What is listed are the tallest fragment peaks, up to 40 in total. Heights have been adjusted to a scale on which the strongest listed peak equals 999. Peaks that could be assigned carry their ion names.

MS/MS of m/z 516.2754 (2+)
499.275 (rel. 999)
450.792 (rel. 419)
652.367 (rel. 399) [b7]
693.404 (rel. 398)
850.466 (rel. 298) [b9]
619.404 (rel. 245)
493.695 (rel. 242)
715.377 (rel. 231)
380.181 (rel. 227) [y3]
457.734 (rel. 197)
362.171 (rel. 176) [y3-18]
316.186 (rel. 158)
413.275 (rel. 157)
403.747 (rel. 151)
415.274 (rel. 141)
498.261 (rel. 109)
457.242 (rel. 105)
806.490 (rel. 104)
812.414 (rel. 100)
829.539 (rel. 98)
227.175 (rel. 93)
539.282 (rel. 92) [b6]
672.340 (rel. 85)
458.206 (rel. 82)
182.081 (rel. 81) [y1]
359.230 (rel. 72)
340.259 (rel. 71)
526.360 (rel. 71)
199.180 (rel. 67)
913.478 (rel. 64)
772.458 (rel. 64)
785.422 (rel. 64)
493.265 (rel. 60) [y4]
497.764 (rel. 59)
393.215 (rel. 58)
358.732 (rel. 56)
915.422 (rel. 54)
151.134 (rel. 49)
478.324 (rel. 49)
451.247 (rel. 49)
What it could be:
- VPVGGELPTY | 0.90
Modifications: none
Formula: C48H74N10O15
Mass error: +2.6 ppm
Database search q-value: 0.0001
From protein: Tetratricopeptide repeat protein 17 (TTC17, Q96AE7)
Position in protein: 513-522
Taxon: Homo sapiens
Measured neutral mass: 1030.536 Da
Order not shown by the fragments: V1-E6, P8-T9

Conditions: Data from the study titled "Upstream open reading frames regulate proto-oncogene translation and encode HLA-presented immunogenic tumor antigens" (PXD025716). The biological material was derived from Homo sapiens. Recorded for this sample: material: CD34-enriched hematopoietic progenitor cells from mobilized blood; clinical group: benign (no hematological malignancy); extract: HLA class I peptides (W6/32 immunoaffinity); method: nano-LC-MS/MS, Orbitrap Fusion Lumos, CID, positive. Which protease was used? None; the peptides were measured undigested. The experiment used CID for fragmentation.